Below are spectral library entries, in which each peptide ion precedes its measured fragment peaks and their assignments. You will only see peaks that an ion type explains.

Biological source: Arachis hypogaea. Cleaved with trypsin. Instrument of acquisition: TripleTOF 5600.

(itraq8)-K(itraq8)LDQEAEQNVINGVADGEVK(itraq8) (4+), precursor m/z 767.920
173.056 (int. 12.6) = int DG
243.108 (int. 12.0) = int QN
258.109 (int. 8.6) = int QE
286.143 (int. 13.4) = int VAD
302.098 (int. 13.9) = int DGE
373.137 (int. 10.6) = int DQE
451.318 (int. 100.0) = y1
458.187 (int. 12.6) = int QEAE
550.390 (int. 42.3) = y2
711.914 (int. 26.0) = b7^2
736.453 (int. 49.7) = y4
737.515 (int. 15.4) = b1
775.924 (int. 45.3) = b8^2
824.442 (int. 9.0) = b9-17^2
832.951 (int. 77.0) = b9^2
833.467 (int. 46.6) = y5-18
850.595 (int. 13.3) = b2
851.483 (int. 29.4) = y5
882.504 (int. 10.7) = b10^2
922.531 (int. 27.4) = y6
965.617 (int. 93.9) = b3
1021.592 (int. 8.2) = y7
1078.621 (int. 17.2) = y8
1093.684 (int. 20.8) = b4
1175.634 (int. 10.5) = y9-17
1222.714 (int. 58.7) = b5
1293.775 (int. 39.4) = b6
1394.807 (int. 14.8) = a7
1422.786 (int. 58.8) = b7
1646.893 (int. 15.9) = y13
1763.947 (int. 43.6) = b10
Conf.: secure